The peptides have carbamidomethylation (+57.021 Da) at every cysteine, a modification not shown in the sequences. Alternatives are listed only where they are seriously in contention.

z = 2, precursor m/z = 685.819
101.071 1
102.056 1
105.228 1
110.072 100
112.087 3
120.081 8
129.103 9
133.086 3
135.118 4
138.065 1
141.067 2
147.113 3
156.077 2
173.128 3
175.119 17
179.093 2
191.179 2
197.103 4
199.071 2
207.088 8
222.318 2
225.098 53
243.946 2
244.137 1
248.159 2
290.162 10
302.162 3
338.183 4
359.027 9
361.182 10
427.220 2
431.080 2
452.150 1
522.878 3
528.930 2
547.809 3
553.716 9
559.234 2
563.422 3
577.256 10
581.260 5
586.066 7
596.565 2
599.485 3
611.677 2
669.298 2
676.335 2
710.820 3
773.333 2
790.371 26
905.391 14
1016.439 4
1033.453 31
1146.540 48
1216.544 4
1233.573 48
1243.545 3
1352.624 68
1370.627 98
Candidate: HSIQDNVSEGER (very high)
PTMs: none | Monoisotopic mass: 1369.6222 Da | Intensity explained: 73% | Bond coverage: 9 of 11 | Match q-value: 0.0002 | Source protein: Protein phosphatase 2C, putative (Tb04.29M18.870, Q583I2) | Protein positions: 158-169 | Organism: Trypanosoma brucei | Residues whose order the peaks leave open: S8-E9, G10-E11
Fragment annotation: immonium H 110.072, parent 1370.627, b_2 225.098, y_10 1146.540, y_11 1233.573, y_9 1033.453, y_7 790.371, y_1 175.119, y_8 905.391, y_3 361.182, y_5 577.256, b_2-H2O 207.088, b_5 581.260, b_3 338.183, a_2 197.103, y_11-NH3 1216.544, y_9-NH3 1016.439, immonium R-NH3 112.087, y_6 676.335, y_7-NH3 773.333, immonium Q 101.071, immonium E 102.056

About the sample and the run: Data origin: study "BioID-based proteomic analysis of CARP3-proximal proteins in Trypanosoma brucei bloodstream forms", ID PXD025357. This sample is of Trypanosoma brucei origin. Conditions of this sample: material: cells; time: bloodstream form. The protease here was trypsin. Analysis was carried out on Q Exactive. Peaks come from MaxQuant's processed lists, in which most multiply charged fragments are given as 1+.